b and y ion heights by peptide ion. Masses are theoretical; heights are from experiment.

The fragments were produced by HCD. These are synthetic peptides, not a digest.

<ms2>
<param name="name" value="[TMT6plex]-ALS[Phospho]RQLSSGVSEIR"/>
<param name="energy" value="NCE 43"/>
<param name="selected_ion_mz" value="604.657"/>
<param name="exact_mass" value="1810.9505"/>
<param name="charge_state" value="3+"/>
<mz>288.203 175.119 834.432 301.207 747.400 504.278 660.367 414.291 947.516 616.341 603.346 1075.574 417.246 865.449</mz>
<intensity>100 72 22 17 15 12 12 9 7 5 4 4 3 2</intensity>
<ann>"y2" "y1" "y8" "b1" "y7" "y4" "y6" "b2" "y9" "y11(2+)" "y5" "y10" "y3" "b5"</ann>
</ms2>

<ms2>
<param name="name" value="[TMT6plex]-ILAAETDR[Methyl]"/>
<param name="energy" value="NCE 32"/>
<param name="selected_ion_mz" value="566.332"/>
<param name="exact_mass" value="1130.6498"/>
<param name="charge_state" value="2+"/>
<mz>189.135 343.254 405.209 456.338 527.375 789.410 727.455 598.413 943.530 676.326 605.289 828.503 304.162 534.252</mz>
<intensity>100 39 19 16 14 14 12 11 10 9 6 3 2 2</intensity>
<ann>"y1" "b1" "y3" "b2" "b3" "y7" "b5" "b4" "b7" "y6" "y5" "b6" "y2" "y4"</ann>
</ms2>

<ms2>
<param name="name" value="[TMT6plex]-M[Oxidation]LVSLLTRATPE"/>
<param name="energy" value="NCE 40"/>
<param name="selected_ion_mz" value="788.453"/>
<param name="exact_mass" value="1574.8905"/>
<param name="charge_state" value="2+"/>
<mz>245.113 987.547 377.206 1086.615 1199.699 573.299 346.161 490.290 789.474 900.515 589.358 674.347 676.390 787.431 580.357 902.558 148.060 666.400</mz>
<intensity>100 24 23 17 17 11 10 9 9 9 7 7 7 7 4 4 2 1</intensity>
<ann>"y2" "y9" "b1" "y10" "y11" "y5" "y3" "b2" "b5" "y8" "b3" "y6" "b4" "y7" "b8(2+)" "b6" "y1" "b10(2+)"</ann>
</ms2>

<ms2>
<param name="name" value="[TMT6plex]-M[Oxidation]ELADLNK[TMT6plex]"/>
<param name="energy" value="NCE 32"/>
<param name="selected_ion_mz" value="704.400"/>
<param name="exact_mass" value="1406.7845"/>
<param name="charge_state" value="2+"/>
<mz>603.403 789.467 376.276 1031.593 805.396 902.551 718.430 490.319 377.206 506.248 1032.523 619.332 690.369 918.480</mz>
<intensity>100 38 33 33 30 30 24 23 15 15 13 11 8 8</intensity>
<ann>"y3" "y5" "y1" "y7" "b5" "y6" "y4" "y2" "b1" "b2" "b7" "b3" "b4" "b6"</ann>
</ms2>

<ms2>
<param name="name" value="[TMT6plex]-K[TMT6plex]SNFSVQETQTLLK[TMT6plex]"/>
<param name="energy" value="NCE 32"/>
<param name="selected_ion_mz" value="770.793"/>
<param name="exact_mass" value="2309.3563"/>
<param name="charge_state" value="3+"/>
<mz>689.890 625.369 489.360 703.492 376.276 740.414 511.805 561.340 804.443 602.444 854.967 932.598 831.550 1061.640 911.509 1121.672 1189.699 468.289 1022.604 968.051 1378.773 1249.730 394.755 587.428 935.571 788.503 1288.767 294.218 1479.821 337.734 674.460 1375.799 595.353</mz>
<intensity>100 83 75 71 61 59 53 53 50 49 39 37 33 25 20 17 16 13 12 9 9 8 7 5 5 4 4 3 3 2 2 2 1</intensity>
<ann>"b8(2+)" "b7(2+)" "y2" "y4" "y1" "b9(2+)" "b5(2+)" "b6(2+)" "b10(2+)" "y3" "b11(2+)" "y6" "y5" "y7" "b12(2+)" "b6" "y8" "b4(2+)" "b5" "b13(2+)" "b8" "b7" "b3(2+)" "b1" "b4" "b3" "y9" "b1(2+)" "b9" "b2(2+)" "b2" "y10" "y8(2+)"</ann>
</ms2>

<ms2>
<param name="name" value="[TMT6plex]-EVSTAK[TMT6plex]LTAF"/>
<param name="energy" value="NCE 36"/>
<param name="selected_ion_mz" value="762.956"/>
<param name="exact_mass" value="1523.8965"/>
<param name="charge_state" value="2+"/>
<mz>644.897 359.213 537.832 594.374 680.416 458.281 717.398 1067.630 1166.698 646.361 545.313 808.513 879.550 980.598 166.086 1187.740 1074.656</mz>
<intensity>100 85 79 73 43 42 41 39 35 30 28 26 23 21 9 7 6</intensity>
<ann>"b8(2+)" "b1" "b6(2+)" "b7(2+)" "b9(2+)" "b2" "b5" "y8" "y9" "b4" "b3" "y5" "y6" "y7" "y1" "b7" "b6"</ann>
</ms2>

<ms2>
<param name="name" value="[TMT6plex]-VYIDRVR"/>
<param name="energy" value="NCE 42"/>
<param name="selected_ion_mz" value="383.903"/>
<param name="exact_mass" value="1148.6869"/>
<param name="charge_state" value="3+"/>
<mz>329.239 175.119 492.302 274.187 215.648 411.235 430.288 329.703 720.413 273.161 438.761 545.315</mz>
<intensity>100 62 42 31 29 16 7 5 5 4 3 3</intensity>
<ann>"b1" "y1" "b2" "y2" "y3(2+)" "y6(2+)" "y3" "y5(2+)" "b4" "y4(2+)" "b5(2+)" "y4"</ann>
</ms2>

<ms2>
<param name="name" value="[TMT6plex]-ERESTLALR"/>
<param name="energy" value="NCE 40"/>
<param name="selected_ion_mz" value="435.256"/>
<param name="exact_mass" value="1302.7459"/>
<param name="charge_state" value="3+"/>
<mz>175.119 359.240 473.264 472.324 416.722 508.782 660.404 258.161 288.203 573.372 789.446 945.520 832.436 322.682 366.198 1016.557 515.314 644.357</mz>
<intensity>100 43 37 36 25 23 21 18 15 15 14 9 8 7 4 4 1 1</intensity>
<ann>"y1" "y3" "b6(2+)" "y4" "b5(2+)" "b7(2+)" "y6" "b2(2+)" "y2" "y5" "y7" "b6" "b5" "b3(2+)" "b4(2+)" "b7" "b2" "b3"</ann>
</ms2>